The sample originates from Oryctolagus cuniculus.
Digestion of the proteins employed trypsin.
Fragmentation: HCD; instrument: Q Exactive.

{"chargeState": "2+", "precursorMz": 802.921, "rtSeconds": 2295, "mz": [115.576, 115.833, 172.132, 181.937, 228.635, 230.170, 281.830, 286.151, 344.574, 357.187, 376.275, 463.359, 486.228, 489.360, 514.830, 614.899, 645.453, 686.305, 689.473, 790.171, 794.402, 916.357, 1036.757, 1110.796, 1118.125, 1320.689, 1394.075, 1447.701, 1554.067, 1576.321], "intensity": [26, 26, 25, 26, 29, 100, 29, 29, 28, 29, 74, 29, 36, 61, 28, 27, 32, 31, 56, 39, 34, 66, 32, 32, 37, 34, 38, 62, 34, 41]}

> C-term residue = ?
Residue: lysine (K).

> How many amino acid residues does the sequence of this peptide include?
Residue count: 12.

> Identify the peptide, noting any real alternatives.
ERAEAEDDSILK[+229.1629] - 99%

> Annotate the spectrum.
230.170  intact tag
376.275  y1
916.357  b8
489.360  y2
689.473  y4
486.228  b4
794.402  p-NH3++
686.305  b6
286.151  b2
357.187  b3

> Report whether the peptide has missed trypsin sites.
Yes; the enzyme missed 1, after R2.